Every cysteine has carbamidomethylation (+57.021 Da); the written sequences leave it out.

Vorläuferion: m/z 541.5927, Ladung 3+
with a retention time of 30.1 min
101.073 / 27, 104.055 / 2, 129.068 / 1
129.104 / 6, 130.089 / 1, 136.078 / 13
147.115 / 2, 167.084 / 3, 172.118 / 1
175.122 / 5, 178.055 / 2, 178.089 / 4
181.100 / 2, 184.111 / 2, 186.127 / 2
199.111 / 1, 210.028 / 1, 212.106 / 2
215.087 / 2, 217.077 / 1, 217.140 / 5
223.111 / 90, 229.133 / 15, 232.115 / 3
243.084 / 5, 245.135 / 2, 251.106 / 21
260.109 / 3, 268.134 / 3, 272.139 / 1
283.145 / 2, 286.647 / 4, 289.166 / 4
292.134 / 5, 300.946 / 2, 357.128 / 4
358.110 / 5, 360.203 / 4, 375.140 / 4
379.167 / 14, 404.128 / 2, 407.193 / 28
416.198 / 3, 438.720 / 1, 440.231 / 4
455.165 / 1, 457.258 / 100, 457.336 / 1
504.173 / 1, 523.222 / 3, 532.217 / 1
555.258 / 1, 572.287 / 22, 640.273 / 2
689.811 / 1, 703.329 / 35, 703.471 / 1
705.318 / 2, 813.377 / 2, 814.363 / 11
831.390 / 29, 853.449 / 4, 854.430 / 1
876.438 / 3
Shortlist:
* MLVCQDPECNTKK: 0.90
Mods: only the fixed ones
Molecular formula: C65H111N19O23S3
Intensity explained: 10%
Protein: DNA topoisomerase 3 (topB, A0A2X0QJF9)
Location: 620-632
Observed mass: 1621.756 Da
Residues the ladder does not order: M1-L2, C4-D6, P7-K12
Peak assignments: y1 = 147.115, y7 = 876.438, y7++ = 438.720, y10++ = 640.273, y11++ = 689.811, b2 = 245.135, y1-H2O = 129.104, y1-NH3 = 130.089, a2 = 217.140, Imm-Q = 101.073, Imm-M = 104.055
Likely co-fragmented peptide: SYQMDPANR (2+), giving y1 = 175.122, b2 = 251.106, y2 = 289.166, y3 = 360.203, b3 = 379.167, y4 = 457.258, y5 = 572.287, y6 = 703.329, y7 = 831.390

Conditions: Recorded for this sample: material: bacterial cells; medium: meat simulation medium; time: exponential growth phase. Protease: trypsin. The peptide ions were fragmented by HCD; the mass spectrometer was Q Exactive HF-X.